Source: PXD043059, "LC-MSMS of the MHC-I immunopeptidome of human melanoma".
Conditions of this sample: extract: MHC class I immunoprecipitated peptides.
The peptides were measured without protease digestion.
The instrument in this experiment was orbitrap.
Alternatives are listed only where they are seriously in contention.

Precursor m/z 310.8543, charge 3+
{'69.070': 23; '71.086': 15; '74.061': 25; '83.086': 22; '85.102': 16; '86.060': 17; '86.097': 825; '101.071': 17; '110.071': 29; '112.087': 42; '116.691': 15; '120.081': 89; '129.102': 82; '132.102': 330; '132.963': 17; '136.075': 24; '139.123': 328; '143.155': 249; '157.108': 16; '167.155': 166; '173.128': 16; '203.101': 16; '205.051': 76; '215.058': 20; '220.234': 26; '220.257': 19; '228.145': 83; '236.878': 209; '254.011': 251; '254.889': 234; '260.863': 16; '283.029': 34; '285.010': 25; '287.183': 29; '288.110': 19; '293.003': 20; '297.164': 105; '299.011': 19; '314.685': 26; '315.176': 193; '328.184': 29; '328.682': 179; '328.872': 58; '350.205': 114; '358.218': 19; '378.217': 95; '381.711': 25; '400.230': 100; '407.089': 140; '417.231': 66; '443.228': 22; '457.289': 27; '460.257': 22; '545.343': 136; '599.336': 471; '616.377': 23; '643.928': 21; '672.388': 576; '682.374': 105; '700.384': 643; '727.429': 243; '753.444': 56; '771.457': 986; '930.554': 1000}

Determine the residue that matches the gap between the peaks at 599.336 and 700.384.
A residue mass of 101.048, that of threonine (T), matches the observed gap of 101.048.

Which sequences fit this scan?
RASAGRTVL (0.99)

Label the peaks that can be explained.
y1 +L = 132.102, y5 = 545.343, y6 +A = 616.377, b2 +RA = 228.145, b3 +S = 315.176, b6 +AGR = 599.336, b7 +T = 700.384, b8 2+ +V = 400.230, b3-H2O = 297.164, b7-H2O = 682.374, a3 = 287.183, a7 = 672.388, Imm-T = 74.061, Imm-L/I = 86.097, Imm-R-NH3 = 112.087